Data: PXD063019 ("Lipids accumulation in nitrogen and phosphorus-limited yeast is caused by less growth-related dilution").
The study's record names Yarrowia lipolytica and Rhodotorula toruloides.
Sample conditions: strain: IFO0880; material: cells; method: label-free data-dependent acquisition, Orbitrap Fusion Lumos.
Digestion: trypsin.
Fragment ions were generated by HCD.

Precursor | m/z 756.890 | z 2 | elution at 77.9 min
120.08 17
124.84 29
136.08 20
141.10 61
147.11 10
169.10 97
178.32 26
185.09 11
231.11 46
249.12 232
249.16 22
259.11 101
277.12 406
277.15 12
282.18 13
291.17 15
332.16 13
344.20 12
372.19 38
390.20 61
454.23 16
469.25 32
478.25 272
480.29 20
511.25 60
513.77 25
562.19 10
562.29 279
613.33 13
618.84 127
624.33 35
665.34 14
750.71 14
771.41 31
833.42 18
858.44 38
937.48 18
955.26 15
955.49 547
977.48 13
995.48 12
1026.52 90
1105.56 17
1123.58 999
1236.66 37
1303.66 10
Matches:
#1 EFLPAPSFIGYGSK (99%)
Modifications: none
Calculated mass: 1511.7660 Da
Matched intensity: 93%
Backbone bonds with an ion: 11 of 13
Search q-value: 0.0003
Measured neutral mass: 1511.765 Da
Residues whose order the peaks leave open: E1-F2, G12-S13
Peak labels:
immonium F: 120.08
immonium Y: 136.08
PA-CO internal: 141.10
y1: 147.11
PA internal: 169.10
PS internal: 185.09
a2: 249.12
b2-H2O: 259.11
b2: 277.12
LPA internal: 282.18
y3: 291.17
PSF internal: 332.16
b3-H2O: 372.19
b3: 390.20
y4: 454.23
b4-H2O: 469.25
y9++: 478.25
y5: 511.25
y10++: 513.77
y11++: 562.29
PAPSFI internal: 613.33
y12++: 618.84
y6: 624.33
y7: 771.41
y8: 858.44
y9-H2O: 937.48
y9: 955.49
y10: 1026.52
y11-H2O: 1105.56
y11: 1123.58
y12: 1236.66